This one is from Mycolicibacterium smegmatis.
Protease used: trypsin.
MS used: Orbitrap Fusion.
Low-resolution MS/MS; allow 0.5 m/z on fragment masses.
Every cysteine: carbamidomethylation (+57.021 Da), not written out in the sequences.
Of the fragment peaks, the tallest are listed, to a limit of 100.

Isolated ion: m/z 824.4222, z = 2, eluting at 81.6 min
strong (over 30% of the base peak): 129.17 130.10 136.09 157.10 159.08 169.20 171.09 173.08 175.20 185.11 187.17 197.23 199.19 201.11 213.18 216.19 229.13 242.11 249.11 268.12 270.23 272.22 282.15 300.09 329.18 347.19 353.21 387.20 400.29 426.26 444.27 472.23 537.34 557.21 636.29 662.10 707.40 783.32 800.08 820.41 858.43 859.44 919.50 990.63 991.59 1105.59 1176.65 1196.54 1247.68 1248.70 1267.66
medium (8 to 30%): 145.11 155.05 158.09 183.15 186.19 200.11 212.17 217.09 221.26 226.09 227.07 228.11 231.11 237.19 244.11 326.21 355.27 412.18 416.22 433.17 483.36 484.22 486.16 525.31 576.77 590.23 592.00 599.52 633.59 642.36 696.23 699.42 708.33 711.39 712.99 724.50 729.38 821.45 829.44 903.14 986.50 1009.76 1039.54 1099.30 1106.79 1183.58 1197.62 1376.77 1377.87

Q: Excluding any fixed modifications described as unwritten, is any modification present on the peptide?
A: No reportable modification.

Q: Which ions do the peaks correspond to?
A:
* 175.20 = y1
* 537.34 = y5
* 636.29 = y6
* 707.40 = y7
* 820.41 = y8
* 919.50 = y9
* 990.63 = y10
* 1105.59 = y11
* 1176.65 = y12
* 1247.68 = y13
* 1376.77 = y14
* 173.08 = b2
* 272.22 = b3
* 472.23 = b5
* 729.38 = b8
* 157.10 = y1-H2O
* 433.17 = y4-NH3
* 155.05 = b2-H2O
* 525.31 = b6-H2O
* 711.39 = b8-H2O
* 1267.66 = b14-H2O
* 145.11 = a2
* 244.11 = a3
* 708.33 = y7 isotope
* 821.45 = y8 isotope
* 991.59 = y10 isotope
* 1106.79 = y11 isotope
* 1248.70 = y13 isotope
* 1377.87 = y14 isotope

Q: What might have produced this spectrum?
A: TAVEAADAVIAVSSGMR, near certain

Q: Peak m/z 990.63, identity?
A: The peak at m/z 990.63 is the ion y10, which here means the last 10 residues (AVIAVSSGMR), charge 1+.